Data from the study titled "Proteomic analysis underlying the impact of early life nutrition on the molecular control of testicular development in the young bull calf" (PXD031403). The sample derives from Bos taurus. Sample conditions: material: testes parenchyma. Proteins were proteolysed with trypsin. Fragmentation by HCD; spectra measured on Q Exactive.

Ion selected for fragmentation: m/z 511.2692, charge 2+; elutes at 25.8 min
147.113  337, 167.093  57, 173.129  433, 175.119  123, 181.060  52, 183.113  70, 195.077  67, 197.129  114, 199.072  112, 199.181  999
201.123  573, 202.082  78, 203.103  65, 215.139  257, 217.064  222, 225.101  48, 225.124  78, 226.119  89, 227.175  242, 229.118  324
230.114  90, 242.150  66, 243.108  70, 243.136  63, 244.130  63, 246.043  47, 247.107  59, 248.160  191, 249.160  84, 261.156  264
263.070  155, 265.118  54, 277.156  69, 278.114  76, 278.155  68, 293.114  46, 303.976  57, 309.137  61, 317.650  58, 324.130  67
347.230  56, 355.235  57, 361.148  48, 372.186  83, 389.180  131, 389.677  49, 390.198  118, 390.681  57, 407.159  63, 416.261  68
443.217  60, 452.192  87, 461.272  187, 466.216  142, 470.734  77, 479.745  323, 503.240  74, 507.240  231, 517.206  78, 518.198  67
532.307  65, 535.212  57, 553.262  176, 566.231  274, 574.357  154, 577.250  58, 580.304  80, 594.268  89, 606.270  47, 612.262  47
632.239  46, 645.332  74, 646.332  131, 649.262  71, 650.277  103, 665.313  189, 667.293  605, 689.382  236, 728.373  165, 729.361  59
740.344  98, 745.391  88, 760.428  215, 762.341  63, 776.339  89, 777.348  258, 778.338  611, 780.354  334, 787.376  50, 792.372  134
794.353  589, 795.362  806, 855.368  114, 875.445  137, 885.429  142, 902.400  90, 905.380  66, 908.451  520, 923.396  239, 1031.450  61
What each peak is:
m/z 147.113: y1 +K
m/z 261.156: y2 +N
m/z 390.198: y3 +E
m/z 553.262: y4 +Y
m/z 795.362: y6 +QN
m/z 908.451: y7 +L
m/z 227.175: b2 +IL
m/z 355.235: b3 +Q
m/z 244.130: y2-17
m/z 372.186: y3-18
m/z 650.277: y5-17
m/z 777.348: y6-18
m/z 778.338: y6-17
m/z 389.180: y6-18^2
m/z 389.677: y6-17^2
m/z 199.181: a2
m/z 407.159: internal NYE
m/z 535.212: internal QNYE
Top candidate: ILQNYENK
Posterior probability: 99%
Modifications: none
Theoretical neutral mass: 1020.5240 Da
Precursor error: -0.2 ppm
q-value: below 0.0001
Protein match: E3 SUMO-protein ligase RanBP2 (RANBP2, P48820)
Protein's organism: Bos taurus
Precursor neutral mass: 1020.524 Da
Stretches of unproven order: none
Probably mixed in: M(+15.99)DADINVTK, charge 2, m/z 511.74; its peaks: y2 248.160, b2 263.070, y3 347.230, y4 461.272, y5 574.357, y6 689.382, y8 875.445